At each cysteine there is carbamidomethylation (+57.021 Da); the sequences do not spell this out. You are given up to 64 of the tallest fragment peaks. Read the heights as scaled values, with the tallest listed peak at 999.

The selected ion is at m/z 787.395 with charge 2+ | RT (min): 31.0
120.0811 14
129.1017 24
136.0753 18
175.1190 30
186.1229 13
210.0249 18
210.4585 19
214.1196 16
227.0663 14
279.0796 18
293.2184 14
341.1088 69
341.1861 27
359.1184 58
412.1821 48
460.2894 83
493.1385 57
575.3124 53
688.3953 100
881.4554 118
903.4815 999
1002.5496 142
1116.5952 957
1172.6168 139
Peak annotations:
ion	m/z
y8+	903.4815
y10+	1116.5952
y9+	1002.5496
y6+	688.3953
y4+	460.2894
b3-H2O+	341.1088
b3+	359.1184
y5+	575.3124
y1+	175.1190
int(NV)	214.1196
b2-H2O+	227.0663
int(NV-CO)	186.1229
Rank 1: EDNVNVSQIDLTAR
Conf.: 99%
Also possible: n/a
Theoretical neutral mass: 1572.7744 Da
Share of listed intensity explained: 83%
Source protein: DNA-directed RNA polymerase subunit beta N-terminal section (rpoB1, Q8HTL6)
Order not shown by the fragments: E1-N3, S7-Q8, L11-A13

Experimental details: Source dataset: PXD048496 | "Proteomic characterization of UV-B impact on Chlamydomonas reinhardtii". The sample analysed here came from Chlamydomonas reinhardtii. The digestion used trypsin. Measured on Q Exactive HF.